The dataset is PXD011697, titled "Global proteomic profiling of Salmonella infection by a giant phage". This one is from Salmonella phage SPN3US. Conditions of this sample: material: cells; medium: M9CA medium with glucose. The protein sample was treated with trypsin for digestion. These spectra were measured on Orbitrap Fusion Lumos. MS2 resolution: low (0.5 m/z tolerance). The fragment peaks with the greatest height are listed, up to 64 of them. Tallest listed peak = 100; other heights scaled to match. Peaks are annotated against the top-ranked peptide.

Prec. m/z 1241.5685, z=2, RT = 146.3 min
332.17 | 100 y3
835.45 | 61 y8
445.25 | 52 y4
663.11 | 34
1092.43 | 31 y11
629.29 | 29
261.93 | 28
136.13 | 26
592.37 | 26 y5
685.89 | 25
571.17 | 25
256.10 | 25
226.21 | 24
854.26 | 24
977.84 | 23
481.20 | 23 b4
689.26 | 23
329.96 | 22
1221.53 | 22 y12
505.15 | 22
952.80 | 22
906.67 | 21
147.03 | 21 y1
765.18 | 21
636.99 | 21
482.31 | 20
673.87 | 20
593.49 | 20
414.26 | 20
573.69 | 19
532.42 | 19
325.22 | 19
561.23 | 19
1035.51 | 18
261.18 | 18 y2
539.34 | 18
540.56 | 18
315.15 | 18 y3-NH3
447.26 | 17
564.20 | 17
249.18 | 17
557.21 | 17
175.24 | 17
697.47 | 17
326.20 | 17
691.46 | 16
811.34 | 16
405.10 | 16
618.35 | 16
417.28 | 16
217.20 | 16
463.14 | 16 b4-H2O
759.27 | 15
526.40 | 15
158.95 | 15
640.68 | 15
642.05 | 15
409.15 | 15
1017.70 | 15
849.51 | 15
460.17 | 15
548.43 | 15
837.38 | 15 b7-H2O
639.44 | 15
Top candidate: YSETLNM(ox)TTFGEDAAGDAFIANK (0.90)
Molecular formula: C107H160N26O40S | Calculated monoisotopic mass: 2481.1006 Da | Intensity explained: 29% | Observed mass: 2481.122 Da | Specificity: one end was not made by the enzyme | Order taken from the database: Y1-T4, L5-G11, D13-A15, G16-A18